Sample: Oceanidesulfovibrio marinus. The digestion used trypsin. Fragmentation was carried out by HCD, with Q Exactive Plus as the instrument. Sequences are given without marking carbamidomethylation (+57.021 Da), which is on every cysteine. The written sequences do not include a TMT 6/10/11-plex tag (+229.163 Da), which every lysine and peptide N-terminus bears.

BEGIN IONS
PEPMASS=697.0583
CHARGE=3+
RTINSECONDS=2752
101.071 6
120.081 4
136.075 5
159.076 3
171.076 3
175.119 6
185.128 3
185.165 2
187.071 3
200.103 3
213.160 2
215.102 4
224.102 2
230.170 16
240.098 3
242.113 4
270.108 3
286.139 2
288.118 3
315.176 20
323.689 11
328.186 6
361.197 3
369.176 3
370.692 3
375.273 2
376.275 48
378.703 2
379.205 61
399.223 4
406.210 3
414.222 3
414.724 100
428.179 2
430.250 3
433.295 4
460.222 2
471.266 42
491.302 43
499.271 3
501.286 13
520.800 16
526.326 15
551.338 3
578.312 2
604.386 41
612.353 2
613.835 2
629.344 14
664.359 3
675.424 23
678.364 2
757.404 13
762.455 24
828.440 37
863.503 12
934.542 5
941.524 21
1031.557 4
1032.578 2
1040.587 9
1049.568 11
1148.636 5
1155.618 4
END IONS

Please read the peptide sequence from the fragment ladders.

With m/z 697.0583 and charge 3+, the precursor has a neutral mass of 2088.153 Da.

Start at 19.018 (water plus a proton) and follow the y series from the C-terminus:
y1 376.275: +357.257 = K(+229.16)
y2 491.302: +115.027 = D
y3 604.386: +113.084 = L/I
y4 675.424: +71.038 = A
y5 762.455: +87.031 = S
y6 863.503: +101.048 = T
y7 934.542: +71.039 = A
y8 1049.568: +115.026 = D
y9 1148.636: +99.068 = V
From the last y ion to the intact peptide (MH+): 940.52 = an unassigned stretch

Stepping through the b ions from the N-terminus, beginning from a proton (1.007):
b2 430.250: +429.243 = possibly A + E, after taking off the terminal +229.16
b3 501.286: +71.036 = A
b4 629.344: +128.058 = Q
b5 757.404: +128.060 = Q
b6 828.440: +71.036 = A
b7 941.524: +113.084 = L/I
b8 1040.587: +99.063 = V
b9 1155.618: +115.031 = D

Sequence with mass gaps: [429.243]AQQALVDATSALDK. Mass does not tell L from I, so L stands for either.

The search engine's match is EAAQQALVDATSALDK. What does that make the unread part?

429.243 = (tmt)-EA (calculated 429.243)
Total: 2088.147 Da calculated, 2088.153 Da from the precursor.

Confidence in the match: 99%
Marked peaks:
376.275	y1
491.302	y2
604.386	y3
828.440	b6
762.455	y5
675.424	y4
941.524	b7
230.170	cleaved tag
629.344	b4
757.404	b5
501.286	b3
863.503	y6
1049.568	y8
1040.587	b8
328.186	internal-LVD
101.071	imm. Q
1148.636	y9
934.542	y7
1155.618	b9
215.102	internal-VD
1031.557	y8-H2O
399.223	internal-ALVD
288.118	internal-DAT
430.250	b2
187.071	internal-DA
270.108	internal-DAT-H2O
185.128	internal-AL
200.103	internal-AQ
159.076	internal-SA
286.139	internal-VDA
185.165	internal-LV-CO
213.160	internal-LV